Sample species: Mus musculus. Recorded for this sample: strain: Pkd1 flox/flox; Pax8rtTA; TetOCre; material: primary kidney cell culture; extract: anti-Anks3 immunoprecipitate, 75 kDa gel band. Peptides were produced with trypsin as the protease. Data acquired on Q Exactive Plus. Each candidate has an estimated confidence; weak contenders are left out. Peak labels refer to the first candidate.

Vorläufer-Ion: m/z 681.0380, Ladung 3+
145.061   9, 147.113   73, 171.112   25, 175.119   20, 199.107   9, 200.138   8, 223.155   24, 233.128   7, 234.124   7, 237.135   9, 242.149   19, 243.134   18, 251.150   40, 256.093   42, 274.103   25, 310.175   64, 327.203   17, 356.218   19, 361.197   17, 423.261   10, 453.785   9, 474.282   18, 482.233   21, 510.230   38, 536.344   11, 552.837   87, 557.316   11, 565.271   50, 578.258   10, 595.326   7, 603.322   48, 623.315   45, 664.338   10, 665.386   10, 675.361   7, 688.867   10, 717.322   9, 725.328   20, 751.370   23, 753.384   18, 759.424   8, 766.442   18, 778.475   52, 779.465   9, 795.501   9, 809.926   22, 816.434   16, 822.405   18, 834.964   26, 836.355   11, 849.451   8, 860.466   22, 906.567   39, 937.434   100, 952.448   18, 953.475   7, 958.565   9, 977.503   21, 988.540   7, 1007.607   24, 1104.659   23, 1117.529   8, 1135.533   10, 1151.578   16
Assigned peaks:
- 147.113: y(1) +K
- 310.175: y(2) +Y
- 423.261: y(3) +L
- 536.344: y(4) +L
- 665.386: y(5) +E
- 778.475: y(6) +L
- 906.567: y(7) +K
- 453.785: y(7)++
- 1007.607: y(8) +T
- 1104.659: y(9) +P
- 552.837: y(9)++
- 766.442: y(13)++
- 834.964: y(14)++ +H
- 145.061: b(2) +GS
- 274.103: b(3) +E
- 510.230: b(5) +VH
- 623.315: b(6) +L
- 751.370: b(7) +Q
- 822.405: b(8) +A
- 937.434: b(9) +D
- 1135.533: b(11) +PT
- 688.867: b(13)++ +KL
- 753.384: b(14)++ +E
- 809.926: b(15)++ +L
- 256.093: b(3)-H2O
- 1117.529: b(11)-H2O
- 482.233: a(5)
- 675.361: precursor-NH3+++
- 171.112: internal PT-CO
- 199.107: internal PT
- 223.155: internal HL-CO
- 237.135: internal VH
- 242.149: internal LQ
- 243.134: internal LE
- 251.150: internal HL
- 327.203: internal PTK
- 356.218: internal LEL
Putative peptide: GSEVHLQADPTKLELLYK
How sure: 0.99
Modifications: none; Formula: C92H149N23O29; Calculated mass: 2040.0892 Da; Precursor error: +1.5 ppm; Share of listed intensity explained: 72%; Bonds covered: 16 of 17; Protein: Pre-mRNA-splicing factor SLU7 (Slu7, Q8BHJ9); Residues: 338-355; Neutral mass: 2040.092 Da